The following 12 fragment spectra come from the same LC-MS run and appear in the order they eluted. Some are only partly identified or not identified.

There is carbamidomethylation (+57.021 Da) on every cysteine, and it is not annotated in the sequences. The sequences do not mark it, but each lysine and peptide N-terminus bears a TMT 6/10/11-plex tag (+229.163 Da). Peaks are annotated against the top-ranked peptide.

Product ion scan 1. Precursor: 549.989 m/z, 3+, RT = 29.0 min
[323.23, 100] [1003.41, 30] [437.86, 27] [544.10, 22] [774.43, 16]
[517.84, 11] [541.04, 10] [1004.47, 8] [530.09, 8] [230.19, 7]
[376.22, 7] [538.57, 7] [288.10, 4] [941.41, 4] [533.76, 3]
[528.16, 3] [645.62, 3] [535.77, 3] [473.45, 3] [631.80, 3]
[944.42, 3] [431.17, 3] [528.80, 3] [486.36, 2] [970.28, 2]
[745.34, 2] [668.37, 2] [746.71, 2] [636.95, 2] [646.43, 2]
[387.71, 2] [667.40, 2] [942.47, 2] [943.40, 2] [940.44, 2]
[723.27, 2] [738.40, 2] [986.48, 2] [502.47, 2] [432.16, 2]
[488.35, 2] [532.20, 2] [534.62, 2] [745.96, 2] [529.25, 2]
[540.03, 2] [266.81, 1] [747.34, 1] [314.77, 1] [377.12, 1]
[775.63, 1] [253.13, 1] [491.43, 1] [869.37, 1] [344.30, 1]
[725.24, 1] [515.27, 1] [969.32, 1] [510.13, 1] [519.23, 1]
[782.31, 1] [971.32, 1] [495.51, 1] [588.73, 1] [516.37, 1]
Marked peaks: 323.23 is y3 2+, 376.22 is y1, 377.12 is y1 iso1, 387.71 is b5 2+, 437.86 is y5 2+, 473.45 is b2, 486.36 is y6-H2O 2+, 544.10 is precursor-H2O 3+, 631.80 is y9 2+, 636.95 is b9 2+, 645.62 is y3, 774.43 is b5, 775.63 is b5 iso1, 1003.41 is b7, 1004.47 is b7 iso1
Best candidate: RSVSDNDIRK [firm, 99%]
Chemical formula: C63[13C]8H124N20[15N]2O22
Calculated monoisotopic mass: 1646.9470 Da
Backbone bonds with an ion: 5 of 9

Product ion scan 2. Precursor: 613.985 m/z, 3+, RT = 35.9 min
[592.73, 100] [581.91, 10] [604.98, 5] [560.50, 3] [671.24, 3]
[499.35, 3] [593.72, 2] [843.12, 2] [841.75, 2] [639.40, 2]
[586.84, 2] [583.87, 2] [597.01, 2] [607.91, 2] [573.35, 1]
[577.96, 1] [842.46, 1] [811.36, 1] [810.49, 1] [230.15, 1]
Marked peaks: 499.35 is b3, 671.24 is y10 2+
Best candidate: GPDNSM(+15.99)GFGAERK [tentative, 60%]; something else [tentative, 40%]

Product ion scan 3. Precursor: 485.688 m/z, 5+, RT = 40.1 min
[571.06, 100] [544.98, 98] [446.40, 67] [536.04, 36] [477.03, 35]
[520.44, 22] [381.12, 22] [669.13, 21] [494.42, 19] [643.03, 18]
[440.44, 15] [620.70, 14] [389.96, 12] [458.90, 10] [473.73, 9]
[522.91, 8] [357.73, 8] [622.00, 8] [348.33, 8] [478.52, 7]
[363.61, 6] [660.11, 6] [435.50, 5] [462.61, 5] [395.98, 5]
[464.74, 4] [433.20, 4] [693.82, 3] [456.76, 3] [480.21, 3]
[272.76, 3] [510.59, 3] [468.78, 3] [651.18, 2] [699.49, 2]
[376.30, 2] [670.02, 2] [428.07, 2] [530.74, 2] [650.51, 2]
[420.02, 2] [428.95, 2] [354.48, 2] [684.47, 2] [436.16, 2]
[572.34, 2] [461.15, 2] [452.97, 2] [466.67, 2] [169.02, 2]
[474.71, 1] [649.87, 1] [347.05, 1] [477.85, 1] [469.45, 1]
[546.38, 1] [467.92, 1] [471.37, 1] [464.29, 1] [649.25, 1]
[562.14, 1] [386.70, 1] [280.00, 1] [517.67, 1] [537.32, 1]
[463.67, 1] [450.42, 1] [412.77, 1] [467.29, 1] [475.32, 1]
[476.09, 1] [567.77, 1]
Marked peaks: 376.30 is y1, 381.12 is y8 3+, 433.20 is y2, 446.40 is y10 3+, 458.90 is b4 2+, 494.42 is b5 2+, 520.44 is y7 2+, 544.98 is b6 2+, 571.06 is y8 2+, 620.70 is y9 2+, 643.03 is b8 2+, 669.13 is y10 2+, 699.49 is y4
Best candidate: KAEEATPVTALRHEGK [firm, 99%]
Chemical formula: C98[13C]12H185N26[15N]3O31
Calculated monoisotopic mass: 2423.4105 Da
Backbone bonds with an ion: 9 of 15

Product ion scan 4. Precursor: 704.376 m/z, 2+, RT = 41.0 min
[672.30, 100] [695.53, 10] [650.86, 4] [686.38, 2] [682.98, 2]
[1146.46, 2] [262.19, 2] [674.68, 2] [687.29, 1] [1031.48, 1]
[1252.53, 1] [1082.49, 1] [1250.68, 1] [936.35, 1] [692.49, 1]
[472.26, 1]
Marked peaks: 262.19 is y2, 695.53 is precursor-H2O 2+, 1146.46 is b9
Best candidate: M(+15.99)SAQLVAAESR [tentative, 60%]; something else [tentative, 40%]

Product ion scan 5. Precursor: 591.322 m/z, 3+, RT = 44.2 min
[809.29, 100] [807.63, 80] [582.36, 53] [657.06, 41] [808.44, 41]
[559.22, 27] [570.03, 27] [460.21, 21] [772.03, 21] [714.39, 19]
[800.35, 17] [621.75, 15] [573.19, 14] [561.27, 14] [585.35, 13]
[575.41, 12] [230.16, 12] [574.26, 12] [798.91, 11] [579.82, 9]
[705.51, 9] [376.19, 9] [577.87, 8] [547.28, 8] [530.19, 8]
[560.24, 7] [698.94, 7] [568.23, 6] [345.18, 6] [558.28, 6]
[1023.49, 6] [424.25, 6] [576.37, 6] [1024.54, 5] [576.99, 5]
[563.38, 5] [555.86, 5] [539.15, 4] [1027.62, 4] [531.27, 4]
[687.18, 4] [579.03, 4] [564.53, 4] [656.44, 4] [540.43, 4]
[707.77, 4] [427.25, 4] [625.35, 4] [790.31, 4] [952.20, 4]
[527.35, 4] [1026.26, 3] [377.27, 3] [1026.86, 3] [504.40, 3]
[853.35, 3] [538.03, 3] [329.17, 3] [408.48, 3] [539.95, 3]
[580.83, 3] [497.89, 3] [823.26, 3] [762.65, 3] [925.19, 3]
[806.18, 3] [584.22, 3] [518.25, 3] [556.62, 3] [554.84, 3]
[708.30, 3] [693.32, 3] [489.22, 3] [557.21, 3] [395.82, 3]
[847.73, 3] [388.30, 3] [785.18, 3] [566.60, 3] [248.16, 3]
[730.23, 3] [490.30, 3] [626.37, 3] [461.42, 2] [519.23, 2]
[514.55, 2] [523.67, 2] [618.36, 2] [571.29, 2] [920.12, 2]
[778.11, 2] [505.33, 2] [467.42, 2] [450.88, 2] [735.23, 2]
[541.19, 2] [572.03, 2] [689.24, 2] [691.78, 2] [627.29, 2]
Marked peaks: 345.18 is b1, 376.19 is y1, 460.21 is b2, 577.87 is y6 2+, 585.35 is precursor-H2O 3+, 618.36 is b4, 621.75 is y7 2+, 657.06 is y8 2+, 705.51 is y9-H2O 2+, 714.39 is y9 2+, 847.73 is y4
Best candidate: DDASCFGGKK [firm, 99%]
Chemical formula: C68[13C]12H129N16[15N]3O23S
Calculated monoisotopic mass: 1770.9543 Da
Backbone bonds with an ion: 6 of 9

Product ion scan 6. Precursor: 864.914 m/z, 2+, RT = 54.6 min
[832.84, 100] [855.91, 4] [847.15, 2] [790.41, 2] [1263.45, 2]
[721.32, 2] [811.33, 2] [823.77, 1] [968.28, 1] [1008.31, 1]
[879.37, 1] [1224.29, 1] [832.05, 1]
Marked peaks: 855.91 is precursor-H2O 2+, 968.28 is b6, 1263.45 is b9
Best candidate: FQSESCPVVGM(+15.99)SR [good, 90%]
Chemical formula: C69[13C]4H118N19[15N]O24S2
Calculated monoisotopic mass: 1727.8174 Da
Backbone bonds with an ion: 2 of 12

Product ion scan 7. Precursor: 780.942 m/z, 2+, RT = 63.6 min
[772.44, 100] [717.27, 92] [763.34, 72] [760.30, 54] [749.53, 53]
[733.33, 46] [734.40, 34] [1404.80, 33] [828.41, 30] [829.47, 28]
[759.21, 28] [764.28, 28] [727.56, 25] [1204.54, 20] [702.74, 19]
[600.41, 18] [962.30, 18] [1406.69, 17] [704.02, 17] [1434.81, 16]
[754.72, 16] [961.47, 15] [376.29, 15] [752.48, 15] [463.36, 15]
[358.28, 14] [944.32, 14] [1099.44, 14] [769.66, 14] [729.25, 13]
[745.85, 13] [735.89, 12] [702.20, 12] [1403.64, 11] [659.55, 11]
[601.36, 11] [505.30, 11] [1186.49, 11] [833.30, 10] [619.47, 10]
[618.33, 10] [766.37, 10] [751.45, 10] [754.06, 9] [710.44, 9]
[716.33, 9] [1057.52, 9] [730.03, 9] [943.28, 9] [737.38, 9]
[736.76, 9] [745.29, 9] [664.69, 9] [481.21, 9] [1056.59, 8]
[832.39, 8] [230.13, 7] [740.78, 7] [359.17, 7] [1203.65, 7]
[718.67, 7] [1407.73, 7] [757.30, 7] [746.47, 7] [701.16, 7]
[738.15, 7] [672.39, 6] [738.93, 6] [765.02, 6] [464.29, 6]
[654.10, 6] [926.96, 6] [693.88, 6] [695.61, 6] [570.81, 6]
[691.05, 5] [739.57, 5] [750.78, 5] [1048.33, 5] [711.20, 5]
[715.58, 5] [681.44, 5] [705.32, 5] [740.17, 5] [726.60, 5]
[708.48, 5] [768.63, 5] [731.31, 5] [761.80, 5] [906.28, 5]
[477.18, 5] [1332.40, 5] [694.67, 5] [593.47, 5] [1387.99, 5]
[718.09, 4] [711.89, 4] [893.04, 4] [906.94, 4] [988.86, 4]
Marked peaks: 358.28 is b1 or y1-H2O, 376.29 is y1, 463.36 is y2, 464.29 is y2 iso1, 477.18 is a2, 505.30 is b2, 600.41 is y3 or b3-H2O, 618.33 is b3, 716.33 is b4-NH3, 729.25 is y4, 733.33 is b4, 828.41 is y5, 832.39 is b5, 943.28 is y6 or b6-H2O, 961.47 is b6, 1056.59 is y7, 1203.65 is y8
Best candidate: QFLDVEHSK [firm, 99%]
Chemical formula: C65[13C]8H115N15[15N]2O20
Calculated monoisotopic mass: 1559.8713 Da
Backbone bonds with an ion: 8 of 8

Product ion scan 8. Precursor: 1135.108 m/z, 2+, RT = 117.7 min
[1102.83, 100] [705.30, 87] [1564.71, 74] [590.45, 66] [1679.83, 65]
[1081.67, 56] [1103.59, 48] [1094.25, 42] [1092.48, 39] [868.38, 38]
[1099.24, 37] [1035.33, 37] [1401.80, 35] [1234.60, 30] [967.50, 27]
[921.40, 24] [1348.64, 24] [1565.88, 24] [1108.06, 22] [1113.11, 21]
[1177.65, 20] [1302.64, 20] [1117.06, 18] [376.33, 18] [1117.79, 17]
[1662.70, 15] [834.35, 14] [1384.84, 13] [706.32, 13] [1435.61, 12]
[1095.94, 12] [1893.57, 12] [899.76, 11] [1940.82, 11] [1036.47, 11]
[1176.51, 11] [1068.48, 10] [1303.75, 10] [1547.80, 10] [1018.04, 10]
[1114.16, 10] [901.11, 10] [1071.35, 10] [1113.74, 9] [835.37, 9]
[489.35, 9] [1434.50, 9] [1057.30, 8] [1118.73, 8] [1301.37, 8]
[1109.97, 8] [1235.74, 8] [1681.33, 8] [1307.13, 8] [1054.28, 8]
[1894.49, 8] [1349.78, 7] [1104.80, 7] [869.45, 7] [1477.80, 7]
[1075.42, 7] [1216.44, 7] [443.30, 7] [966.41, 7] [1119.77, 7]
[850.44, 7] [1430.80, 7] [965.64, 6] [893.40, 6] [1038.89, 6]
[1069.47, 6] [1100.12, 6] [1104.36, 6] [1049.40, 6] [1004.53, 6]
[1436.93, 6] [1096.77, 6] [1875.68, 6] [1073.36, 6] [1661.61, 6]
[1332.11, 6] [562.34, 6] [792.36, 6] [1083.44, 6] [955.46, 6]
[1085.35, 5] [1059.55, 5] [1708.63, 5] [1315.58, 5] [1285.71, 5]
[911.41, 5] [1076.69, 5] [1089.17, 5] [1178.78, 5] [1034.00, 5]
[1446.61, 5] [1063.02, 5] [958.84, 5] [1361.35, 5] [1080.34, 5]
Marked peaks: 376.33 is y1, 443.30 is b2, 489.35 is y2, 562.34 is a3, 590.45 is y3, 705.30 is y4 or b4, 792.36 is b5, 850.44 is y5-H2O, 868.38 is y5, 869.45 is y5 iso1, 893.40 is a6, 921.40 is b6, 967.50 is y6, 1035.33 is b7, 1036.47 is b7 iso1, 1075.42 is b8-NH3, 1092.48 is b8, 1177.65 is y8, 1178.78 is y8 iso1, 1234.60 is y9, 1235.74 is y9 iso1, 1285.71 is b10-NH3, 1302.64 is b10, 1303.75 is b10 iso1, 1348.64 is y10, 1349.78 is y10 iso1, 1401.80 is b11, 1477.80 is y11, 1547.80 is b12-NH3 or y12-NH3, 1564.71 is y12 or b12, 1662.70 is b13-NH3 or y13-NH3, 1679.83 is y13, 1940.82 is y15
Best candidate: VNFDSENGPIVYDTLK [firm, 99%]
Chemical formula: C97[13C]8H163N21[15N]2O32
Calculated monoisotopic mass: 2268.2044 Da
Backbone bonds with an ion: 12 of 15

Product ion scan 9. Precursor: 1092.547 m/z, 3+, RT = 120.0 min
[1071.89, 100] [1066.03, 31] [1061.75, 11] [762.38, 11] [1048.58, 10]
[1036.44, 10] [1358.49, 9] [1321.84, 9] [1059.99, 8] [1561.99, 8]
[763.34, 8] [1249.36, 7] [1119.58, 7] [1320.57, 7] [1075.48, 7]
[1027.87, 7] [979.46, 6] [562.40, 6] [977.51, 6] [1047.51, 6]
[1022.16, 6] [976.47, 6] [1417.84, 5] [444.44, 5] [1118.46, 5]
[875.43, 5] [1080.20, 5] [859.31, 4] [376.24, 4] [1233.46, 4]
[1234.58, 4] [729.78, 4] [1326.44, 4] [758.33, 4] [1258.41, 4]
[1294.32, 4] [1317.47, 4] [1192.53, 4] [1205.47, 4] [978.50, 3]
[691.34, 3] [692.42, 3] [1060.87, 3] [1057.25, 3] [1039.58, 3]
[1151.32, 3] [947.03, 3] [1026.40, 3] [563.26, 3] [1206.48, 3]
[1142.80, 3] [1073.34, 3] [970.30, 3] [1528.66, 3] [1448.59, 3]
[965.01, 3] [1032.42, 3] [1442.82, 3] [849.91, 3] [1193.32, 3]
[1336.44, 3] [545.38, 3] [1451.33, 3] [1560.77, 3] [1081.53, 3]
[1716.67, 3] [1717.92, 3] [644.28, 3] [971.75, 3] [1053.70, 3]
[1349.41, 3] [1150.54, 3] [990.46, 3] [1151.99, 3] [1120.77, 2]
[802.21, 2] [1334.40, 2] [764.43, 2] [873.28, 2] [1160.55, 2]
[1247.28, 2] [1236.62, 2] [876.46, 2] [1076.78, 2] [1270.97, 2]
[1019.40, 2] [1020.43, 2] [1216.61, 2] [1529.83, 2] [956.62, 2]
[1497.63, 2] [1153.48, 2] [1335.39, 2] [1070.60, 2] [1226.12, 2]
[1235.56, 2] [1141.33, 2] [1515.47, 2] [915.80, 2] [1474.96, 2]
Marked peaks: 376.24 is y1, 562.40 is y2, 563.26 is y2 iso1, 644.28 is b4, 691.34 is y3, 758.33 is b5, 762.38 is y4, 875.43 is y5, 876.46 is y5 iso1, 976.47 is y6, 1019.40 is b7, 1036.44 is y17 2+, 1047.51 is y7, 1118.46 is y8, 1205.47 is b9, 1206.48 is b9 iso1, 1233.46 is y9, 1320.57 is y10, 1334.40 is b10, 1335.39 is b10 iso1, 1560.77 is b12
Best candidate: VDTVNNM(+15.99)ADELINSGHSDAATIAEWK [firm, 99%]
Chemical formula: C134[13C]8H225N35[15N]2O49S
Calculated monoisotopic mass: 3274.6182 Da
Backbone bonds with an ion: 16 of 25

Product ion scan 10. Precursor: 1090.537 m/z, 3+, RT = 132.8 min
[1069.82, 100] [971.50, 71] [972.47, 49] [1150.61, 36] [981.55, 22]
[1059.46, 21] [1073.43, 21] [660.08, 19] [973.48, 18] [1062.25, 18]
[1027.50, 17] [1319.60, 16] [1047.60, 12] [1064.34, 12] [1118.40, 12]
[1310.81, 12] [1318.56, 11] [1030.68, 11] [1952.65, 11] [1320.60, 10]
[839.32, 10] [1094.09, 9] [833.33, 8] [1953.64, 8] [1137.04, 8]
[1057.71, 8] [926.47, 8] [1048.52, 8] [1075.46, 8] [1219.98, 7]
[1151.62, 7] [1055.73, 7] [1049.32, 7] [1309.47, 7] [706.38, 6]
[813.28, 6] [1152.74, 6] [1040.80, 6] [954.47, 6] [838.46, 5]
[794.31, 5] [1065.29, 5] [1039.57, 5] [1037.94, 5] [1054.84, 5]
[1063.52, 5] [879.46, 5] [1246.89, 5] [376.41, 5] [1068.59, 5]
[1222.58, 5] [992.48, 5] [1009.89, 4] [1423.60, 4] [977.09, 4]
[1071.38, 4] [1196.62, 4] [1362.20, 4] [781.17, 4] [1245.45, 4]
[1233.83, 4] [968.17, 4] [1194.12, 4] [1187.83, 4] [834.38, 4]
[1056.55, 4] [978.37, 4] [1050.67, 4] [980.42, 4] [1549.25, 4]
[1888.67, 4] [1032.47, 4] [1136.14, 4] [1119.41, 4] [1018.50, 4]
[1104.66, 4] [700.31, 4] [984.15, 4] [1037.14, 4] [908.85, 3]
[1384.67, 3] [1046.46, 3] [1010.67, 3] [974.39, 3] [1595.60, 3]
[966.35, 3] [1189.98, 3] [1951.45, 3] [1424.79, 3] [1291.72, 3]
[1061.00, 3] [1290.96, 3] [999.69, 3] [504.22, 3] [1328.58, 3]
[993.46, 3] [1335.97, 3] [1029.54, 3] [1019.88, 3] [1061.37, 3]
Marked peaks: 504.22 is y4, 660.08 is y12 2+, 700.31 is b4-H2O, 781.17 is y14 2+, 833.33 is b5, 834.38 is b5 iso1, 838.46 is y15 2+, 954.47 is y9-NH3, 971.50 is y9, 972.47 is y9 iso1, 980.42 is b6, 1075.46 is b7-H2O, 1137.04 is y21-NH3 2+ or y21-H2O 2+, 1309.47 is b9, 1318.56 is y12
Best candidate: TNLCDM(+15.99)ITDLGDDELPHIPSGIINQSR [good, 90%]
Chemical formula: C134[13C]4H226N37[15N]O49S2
Calculated monoisotopic mass: 3268.5907 Da
Backbone bonds with an ion: 8 of 26

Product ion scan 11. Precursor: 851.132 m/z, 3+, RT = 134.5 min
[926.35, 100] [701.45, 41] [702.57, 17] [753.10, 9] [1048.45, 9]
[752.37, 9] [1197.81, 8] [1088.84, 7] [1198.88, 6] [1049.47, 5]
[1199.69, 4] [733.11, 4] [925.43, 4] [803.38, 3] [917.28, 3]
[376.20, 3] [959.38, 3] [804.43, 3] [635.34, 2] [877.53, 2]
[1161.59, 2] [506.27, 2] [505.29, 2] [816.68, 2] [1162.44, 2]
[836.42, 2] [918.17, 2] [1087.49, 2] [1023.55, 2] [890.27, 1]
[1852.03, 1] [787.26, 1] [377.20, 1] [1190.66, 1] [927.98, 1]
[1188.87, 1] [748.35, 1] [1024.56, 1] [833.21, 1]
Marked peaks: 376.20 is y1, 505.29 is y2, 506.27 is b2, 635.34 is b3, 701.45 is y4, 702.57 is y4 iso1, 733.11 is b10 2+, 752.37 is y11 2+ or b11-H2O 2+, 926.35 is b14 2+, 959.38 is y15 2+, 1048.45 is b7, 1049.47 is b7 iso1, 1088.84 is b17 2+, 1161.59 is b8
Best candidate: FEELNADLFRGTLDPVEK [firm, 99%]
Chemical formula: C110[13C]8H185N25[15N]2O35
Calculated monoisotopic mass: 2550.3735 Da
Backbone bonds with an ion: 8 of 17

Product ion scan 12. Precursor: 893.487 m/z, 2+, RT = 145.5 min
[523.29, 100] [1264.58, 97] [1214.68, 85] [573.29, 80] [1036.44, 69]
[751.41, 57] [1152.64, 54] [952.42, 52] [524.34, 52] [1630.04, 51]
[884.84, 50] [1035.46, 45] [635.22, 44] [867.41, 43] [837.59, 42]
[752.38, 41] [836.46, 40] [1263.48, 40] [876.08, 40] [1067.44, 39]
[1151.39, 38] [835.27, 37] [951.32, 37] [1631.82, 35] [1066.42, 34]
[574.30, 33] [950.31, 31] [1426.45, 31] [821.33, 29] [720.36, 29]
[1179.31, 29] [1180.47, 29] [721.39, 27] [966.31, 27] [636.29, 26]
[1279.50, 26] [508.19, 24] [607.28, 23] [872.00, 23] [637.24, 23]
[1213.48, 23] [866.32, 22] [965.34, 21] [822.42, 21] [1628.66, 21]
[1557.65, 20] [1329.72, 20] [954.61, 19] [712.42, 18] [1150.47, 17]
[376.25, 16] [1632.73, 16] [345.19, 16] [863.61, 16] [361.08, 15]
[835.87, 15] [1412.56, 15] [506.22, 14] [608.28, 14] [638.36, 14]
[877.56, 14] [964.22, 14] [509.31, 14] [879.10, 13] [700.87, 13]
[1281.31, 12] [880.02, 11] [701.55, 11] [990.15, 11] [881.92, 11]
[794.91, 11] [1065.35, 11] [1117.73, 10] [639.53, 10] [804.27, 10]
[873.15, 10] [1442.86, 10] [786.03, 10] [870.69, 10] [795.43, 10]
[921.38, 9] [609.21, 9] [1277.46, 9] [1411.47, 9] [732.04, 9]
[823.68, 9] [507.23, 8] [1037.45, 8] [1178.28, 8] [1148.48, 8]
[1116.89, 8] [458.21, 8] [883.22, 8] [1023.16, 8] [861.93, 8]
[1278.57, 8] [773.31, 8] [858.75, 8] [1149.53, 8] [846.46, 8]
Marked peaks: 345.19 is b1, 376.25 is y1, 458.21 is b2, 523.29 is y2, 573.29 is b3, 574.30 is b3 iso1, 607.28 is y8 2+, 638.36 is y3, 720.36 is b4, 751.41 is y4, 821.33 is b5, 866.32 is y5, 1035.46 is b7, 1066.42 is y7, 1148.48 is b8, 1149.53 is b8 iso1, 1213.48 is y8, 1263.48 is b9
Best candidate: DLDFTVDLDFK [firm, 99%]
Chemical formula: C77[13C]8H130N14[15N]2O25
Calculated monoisotopic mass: 1784.9602 Da
Backbone bonds with an ion: 10 of 10

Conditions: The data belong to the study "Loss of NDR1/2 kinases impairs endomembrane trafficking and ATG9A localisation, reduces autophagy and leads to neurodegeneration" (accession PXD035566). Sample organism: Mus musculus. Conditions of this sample: strain: C57BL/6J background; material: hippocampus; time: postnatal day 20; extract: total proteome (phospho-enrichment flow-through), high-pH reversed-phase fraction; tmt mix: 5 control and 5 Ndr1/2 double knockout hippocampi; fraction: high-pH fraction 4. The proteins underwent trypsin digestion. MS/MS on Orbitrap Eclipse, fragmentation by CID. MS2 resolution: low (0.5 m/z tolerance).